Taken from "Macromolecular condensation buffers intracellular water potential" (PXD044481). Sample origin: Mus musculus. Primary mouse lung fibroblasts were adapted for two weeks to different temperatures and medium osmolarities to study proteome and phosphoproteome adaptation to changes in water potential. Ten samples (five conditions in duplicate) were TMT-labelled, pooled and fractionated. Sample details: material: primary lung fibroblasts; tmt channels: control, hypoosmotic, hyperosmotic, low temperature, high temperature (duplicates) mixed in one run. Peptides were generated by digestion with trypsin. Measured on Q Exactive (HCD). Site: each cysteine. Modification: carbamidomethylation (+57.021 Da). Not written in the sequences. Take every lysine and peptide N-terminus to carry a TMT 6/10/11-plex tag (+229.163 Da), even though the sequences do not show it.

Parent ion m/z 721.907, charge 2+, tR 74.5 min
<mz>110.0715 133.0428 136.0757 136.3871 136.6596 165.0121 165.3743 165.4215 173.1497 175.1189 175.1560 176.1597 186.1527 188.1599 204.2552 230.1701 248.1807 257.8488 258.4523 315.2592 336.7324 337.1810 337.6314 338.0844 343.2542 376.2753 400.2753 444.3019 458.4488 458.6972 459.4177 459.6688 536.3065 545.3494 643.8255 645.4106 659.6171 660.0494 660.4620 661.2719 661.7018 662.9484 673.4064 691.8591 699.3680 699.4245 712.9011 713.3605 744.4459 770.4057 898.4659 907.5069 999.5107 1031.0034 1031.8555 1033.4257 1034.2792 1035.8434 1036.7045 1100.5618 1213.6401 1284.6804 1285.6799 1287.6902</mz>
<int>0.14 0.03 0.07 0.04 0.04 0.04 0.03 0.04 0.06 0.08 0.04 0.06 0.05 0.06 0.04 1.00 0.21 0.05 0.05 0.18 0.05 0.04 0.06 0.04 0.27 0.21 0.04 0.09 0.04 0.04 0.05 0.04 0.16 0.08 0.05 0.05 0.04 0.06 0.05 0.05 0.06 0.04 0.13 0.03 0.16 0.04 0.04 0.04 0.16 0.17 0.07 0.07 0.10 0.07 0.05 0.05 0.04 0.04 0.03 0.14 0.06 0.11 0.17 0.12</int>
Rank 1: LTTQAYCK [99%]
Modified residues: only the fixed ones | Bond coverage: 7 of 7 | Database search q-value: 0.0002 | Precursor neutral mass: 1441.799 Da | Order taken from the database: none
Peak assignments:
- 376.28: y_1
- 536.31: y_2
- 699.37: y_3
- 770.41: y_4
- 898.47: y_5
- 999.51: y_6
- 1100.56: y_7
- 343.25: b_1
- 444.30: b_2
- 545.35: b_3
- 673.41: b_4
- 744.45: b_5
- 907.51: b_6
- 315.26: a_1
- 645.41: a_4
- 712.90: p-H2O^2+
- 133.04: imm(C(cam))
- 136.08: imm(Y)
- 230.17: whole tag